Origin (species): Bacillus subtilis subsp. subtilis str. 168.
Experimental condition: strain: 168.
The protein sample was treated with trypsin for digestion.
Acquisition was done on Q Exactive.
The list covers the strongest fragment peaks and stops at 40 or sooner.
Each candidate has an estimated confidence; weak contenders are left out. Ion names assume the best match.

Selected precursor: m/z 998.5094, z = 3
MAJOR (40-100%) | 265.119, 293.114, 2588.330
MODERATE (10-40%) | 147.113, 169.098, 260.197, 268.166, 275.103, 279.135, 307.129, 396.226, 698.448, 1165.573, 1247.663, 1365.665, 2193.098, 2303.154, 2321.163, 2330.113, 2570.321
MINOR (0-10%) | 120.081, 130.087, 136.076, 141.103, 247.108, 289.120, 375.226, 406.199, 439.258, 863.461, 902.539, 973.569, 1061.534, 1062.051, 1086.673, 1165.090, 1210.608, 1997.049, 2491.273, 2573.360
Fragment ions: {"y1 +K": 147.113, "y2 +I": 260.197, "y3 +D": 375.226, "y6 +PLI": 698.448, "y8 +GF": 902.539, "y9 +A": 973.569, "y10 +L": 1086.673, "y20²⁺": 1061.534, "y21 +A": 2193.098, "y22 +Q": 2321.163, "y23²⁺ +V": 1210.608, "y24 +A": 2491.273, "y25 +P": 2588.330, "b2 +EY": 293.114, "b3 +I": 406.199, "y1-NH3": 130.087, "y22-H2O": 2303.154, "y25-H2O": 2570.321, "b2-H2O": 275.103, "a2": 265.119, "int PA-CO": 141.103, "int PA": 169.098, "int PAV": 268.166, "int PAVQ": 396.226, "int PLID": 439.258, "imm F": 120.081, "imm Y": 136.076}
Sequence: EYIPAVQAGLEDALENGVLAGFPLIDIK and a calcium ion in place of two protons (+37.947 Da), position not fixed by the fragments (confidence 0.90)
Source protein: Elongation factor G (fusA, P80868)
Precursor neutral mass: 2992.506 Da